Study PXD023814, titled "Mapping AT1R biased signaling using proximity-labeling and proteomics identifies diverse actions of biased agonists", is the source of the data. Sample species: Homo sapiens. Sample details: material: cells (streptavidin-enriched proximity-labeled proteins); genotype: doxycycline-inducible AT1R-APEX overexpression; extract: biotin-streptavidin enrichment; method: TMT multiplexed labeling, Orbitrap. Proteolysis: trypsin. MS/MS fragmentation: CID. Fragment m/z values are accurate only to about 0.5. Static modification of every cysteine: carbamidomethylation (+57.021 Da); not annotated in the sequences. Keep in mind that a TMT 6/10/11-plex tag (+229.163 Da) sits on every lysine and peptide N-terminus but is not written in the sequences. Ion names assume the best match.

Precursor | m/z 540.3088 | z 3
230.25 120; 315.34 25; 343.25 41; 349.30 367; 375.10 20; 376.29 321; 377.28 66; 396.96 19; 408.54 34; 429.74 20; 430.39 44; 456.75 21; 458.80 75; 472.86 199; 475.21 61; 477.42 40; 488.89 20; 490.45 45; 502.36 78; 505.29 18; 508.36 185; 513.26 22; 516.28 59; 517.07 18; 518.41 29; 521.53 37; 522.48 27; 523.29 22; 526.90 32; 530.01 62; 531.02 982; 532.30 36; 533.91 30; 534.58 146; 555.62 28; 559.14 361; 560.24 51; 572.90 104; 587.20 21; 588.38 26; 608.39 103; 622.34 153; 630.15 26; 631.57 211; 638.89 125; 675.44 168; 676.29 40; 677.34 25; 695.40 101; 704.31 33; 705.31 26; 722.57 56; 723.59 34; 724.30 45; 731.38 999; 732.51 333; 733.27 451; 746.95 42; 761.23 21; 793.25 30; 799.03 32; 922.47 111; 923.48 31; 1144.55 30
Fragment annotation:
y1 +K 376.29
y2 +V 475.21
y3 +L 588.38
y4 +S 675.44
y7^2 +AYE(na) 531.02
y9^2 +SE 638.89
b1 +I 343.25
b2 +S 430.39
b3 +E 559.14
b5 +AY 793.25
b6^2 +E(na) 472.86
b7^2 +S 516.28
b8 +L 1144.55
b8^2 572.90
b9^2 +V 622.34
prec-H2O^3 534.58
y1 isotope 377.28
b3 isotope 560.24
y4 isotope 676.29
Peptide: ISEAYESLVK + a sodium ion in place of a proton (+21.982 Da) (site open) [0.90]
Protein match: Angiomotin-like protein 1 (AMOTL1, Q8IY63); Protein positions: 479-488; Protein's organism: Homo sapiens; Neutral mass: 1617.905 Da